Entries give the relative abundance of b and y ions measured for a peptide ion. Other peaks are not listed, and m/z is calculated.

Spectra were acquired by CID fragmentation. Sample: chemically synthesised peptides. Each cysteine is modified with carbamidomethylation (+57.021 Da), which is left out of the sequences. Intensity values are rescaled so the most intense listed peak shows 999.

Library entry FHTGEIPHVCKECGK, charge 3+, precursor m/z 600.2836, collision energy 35
182.586	2	y3++
193.595	2	b3++
204.134	11	y2+
222.106	3	b4++
247.107	1	y4++
285.135	411	b2+
311.155	1	y5++
343.169	5	b6++
364.165	43	y3+
386.182	54	b3+
391.170	13	y6++
440.704	61	y7++
443.204	12	b4+
460.225	25	b8++
493.208	48	y4+
509.234	34	y8++
509.759	18	b9++
557.760	178	y9++
572.246	51	b5+
589.774	16	b10++
614.302	112	y10++
621.302	14	y5+
678.824	20	y11++
685.330	27	b6+
707.334	401	y12++
718.343	29	b12++
757.858	999	y13++
781.333	139	y6+
782.383	38	b7+
798.358	30	b13++
826.869	100	b14++
880.402	50	y7+
919.442	6	b8+
1017.460	8	y8+
1018.510	5	b9+
1114.513	32	y9+
1178.541	1	b10+
1227.597	1	y10+
1306.636	1	b11+
1435.679	1	b12+

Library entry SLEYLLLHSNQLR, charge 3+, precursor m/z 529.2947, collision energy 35
175.119	10	y1+
201.123	458	b2+
208.634	1	y3++
288.203	17	y2+
309.172	3	y5++
330.166	170	b3+
377.701	226	y6++
416.262	67	y3+
434.243	331	y7++
485.274	93	b8++
490.785	330	y8++
493.229	95	b4+
530.305	1	y4+
547.327	543	y9++
585.811	30	b10++
606.313	88	b5+
617.337	87	y5+
628.859	999	y10++
706.383	19	b12++
719.397	63	b6+
749.922	34	y12++
754.395	32	y6+
832.482	51	b7+
867.480	10	y7+
969.540	5	b8+
980.564	4	y8+
1056.572	1	b9+
1170.615	1	b10+
1298.674	1	b11+

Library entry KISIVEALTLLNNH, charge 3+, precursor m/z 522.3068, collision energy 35
156.077	34	y1+
165.113	4	b3++
242.186	27	b2+
249.127	18	y4++
270.120	34	y2+
271.189	9	b5++
305.669	65	y5++
329.218	6	b3+
335.710	11	b6++
356.193	137	y6++
371.229	75	b7++
384.163	556	y3+
412.735	43	y7++
427.771	118	b8++
442.302	70	b4+
448.253	36	y8++
497.247	999	y4+
512.775	44	y9++
534.837	350	b10++
541.371	95	b5+
562.309	22	y10++
591.379	403	b11++
610.331	235	y5+
618.851	16	y11++
648.400	82	b12++
662.367	39	y12++
670.413	73	b6+
705.422	19	b13++
711.378	277	y6+
718.909	39	y13++
741.451	152	b7+
824.462	27	y7+
854.535	102	b8+
895.500	6	y8+
955.582	91	b9+
1024.542	4	y9+
1068.666	43	b10+
1123.611	1	y10+
1181.750	1	b11+
1236.695	1	y11+
1295.793	1	b12+

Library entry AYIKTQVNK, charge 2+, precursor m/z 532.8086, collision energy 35
235.108	548	b2+
261.156	166	y2+
348.192	168	b3+
359.216	77	y6++
360.224	102	y3+
402.734	1	b7++
415.758	759	y7++
476.287	50	b4+
488.283	125	y4+
497.290	244	y8++
577.334	67	b5+
589.330	999	y5+
705.393	90	b6+
717.425	922	y6+
804.461	258	b7+
830.509	593	y7+
918.504	144	b8+
993.573	11	y8+

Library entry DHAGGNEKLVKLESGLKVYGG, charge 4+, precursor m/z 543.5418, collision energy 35
191.079	11	b4++
253.093	733	b2+
262.147	4	y5++
270.456	22	b8+++
296.124	162	y3+
308.151	10	b9+++
318.689	15	y6++
324.130	195	b3+
341.133	56	b7++
341.174	56	b10+++
347.200	11	y7++
381.152	34	b4+
384.220	26	y11+++
390.716	17	y8++
395.193	59	y4+
405.180	41	b8++
417.243	19	y12+++
421.567	67	b12+++
438.173	65	b5+
454.938	127	y13+++
455.237	127	y9++
461.723	168	b9++
464.581	46	b13+++
493.591	120	b14+++
497.636	341	y14+++
511.257	272	b10++
511.779	272	y10++
512.599	185	b15+++
523.287	226	y5+
540.650	1	y15+++
550.293	42	b16+++
552.216	93	b6+
575.304	57	b11++
575.827	230	y11++
592.992	217	b17+++
597.672	107	y17+++
616.679	550	y18+++
625.361	268	y12++
626.014	458	b18+++
631.846	148	b12++
636.372	173	y6+
640.358	65	y19+++
680.369	174	b19+++
681.259	275	b7+
681.903	999	y13++
686.044	45	y20+++
693.393	377	y7+
696.367	67	b13++
699.376	262	b20+++
745.951	93	y14++
768.394	51	b15++
780.425	538	y8+
809.354	71	b8+
810.472	74	y15++
824.936	105	b16++
867.493	7	y16++
888.984	33	b17++
909.468	134	y9+
922.438	39	b9+
924.515	12	y18++
938.518	7	b18++
1021.506	60	b10+
1022.552	108	y10+
1048.560	1	b20++
1149.601	2	b11+
1150.647	11	y11+
1249.715	1	y12+
1262.685	1	b12+
1362.799	1	y13+
1490.894	1	y14+

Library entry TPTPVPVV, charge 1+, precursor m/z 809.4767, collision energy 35
300.155	28	b3+
314.207	574	y3+
397.208	31	b4+
413.276	36	y4+
496.277	999	b5+
510.329	573	y5+
593.329	155	b6+
611.376	210	y6+
692.398	551	b7+
708.429	27	y7+

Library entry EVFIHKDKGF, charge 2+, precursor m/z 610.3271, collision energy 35
223.108	45	y2+
229.118	64	b2+
297.666	12	y5++
351.203	101	y3+
366.195	105	y6++
376.187	116	b3+
422.737	57	y7++
466.230	169	y4+
489.271	34	b4+
496.272	510	y8++
499.277	260	b8++
527.788	999	b9++
545.806	191	y9++
594.325	334	y5+
626.330	72	b5+
731.383	464	y6+
754.425	100	b6+
844.468	139	y7+
869.452	76	b7+
991.536	98	y8+
997.547	15	b8+
1054.568	82	b9+
1090.604	11	y9+